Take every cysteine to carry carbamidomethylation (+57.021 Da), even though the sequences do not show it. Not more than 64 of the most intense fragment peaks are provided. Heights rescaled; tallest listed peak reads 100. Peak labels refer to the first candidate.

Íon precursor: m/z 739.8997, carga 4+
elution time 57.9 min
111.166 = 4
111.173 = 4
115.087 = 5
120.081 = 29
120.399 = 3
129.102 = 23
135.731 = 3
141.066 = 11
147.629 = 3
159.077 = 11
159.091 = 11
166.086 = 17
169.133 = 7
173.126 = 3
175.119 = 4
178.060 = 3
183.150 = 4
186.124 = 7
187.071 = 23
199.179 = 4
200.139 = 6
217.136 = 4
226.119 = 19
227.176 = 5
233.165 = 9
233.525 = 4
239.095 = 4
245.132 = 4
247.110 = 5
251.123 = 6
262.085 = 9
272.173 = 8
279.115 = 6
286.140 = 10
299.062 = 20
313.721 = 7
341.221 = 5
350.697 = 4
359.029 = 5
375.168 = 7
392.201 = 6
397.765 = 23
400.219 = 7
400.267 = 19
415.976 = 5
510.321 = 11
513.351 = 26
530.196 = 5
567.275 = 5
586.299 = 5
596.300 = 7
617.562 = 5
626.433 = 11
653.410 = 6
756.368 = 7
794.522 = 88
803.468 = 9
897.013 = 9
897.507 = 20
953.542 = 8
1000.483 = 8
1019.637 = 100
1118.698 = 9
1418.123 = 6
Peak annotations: 175.119 -> y1 +R, 272.173 -> y2 +P, 400.267 -> y3 +K, 513.351 -> y4 +L, 626.433 -> y5 +I, 313.721 -> y5++, 233.165 -> y6+++ +A, 794.522 -> y7 +P, 397.765 -> y7++, 1019.637 -> y9 +PQ, 510.321 -> y9++, 1118.698 -> y10 +V, 897.013 -> y16++, 953.542 -> y17++ +L, 187.071 -> b2 +GE, 286.140 -> b3 +V, 530.196 -> b5-NH3, 596.300 -> b6-CH4SO, 756.368 -> b7-NH3, 159.077 -> a2, 186.124 -> int. GK, 199.179 -> int. LL-CO, 217.136 -> int. LM-CO, 226.119 -> int. PQ, 227.176 -> int. LL, 245.132 -> int. LM, 247.110 -> int. VM(+15.99), 251.123 -> int. MF-CO, 262.085 -> int. M(+15.99)N, 279.115 -> int. MF, 341.221 -> int. NLL, 375.168 -> int. M(+15.99)NL, 392.201 -> int. LMF, 400.219 -> int. DGKV, 120.081 -> Imm-F, 159.091 -> Imm-W
Top candidate: GEVM(+15.99)NLLMFLSTWDGKVPQPAILKPR
Confidence: moderate, 75%
Alternatives: GEVMNLLM(+15.99)FLSTWDGKVPQPAILKPR (very low, 25%)
Species: Homo sapiens | Neutral mass: 2955.570 Da

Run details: The sample was prepared from Homo sapiens. Enzymatic digestion was performed using trypsin. The experiment used HCD for fragmentation.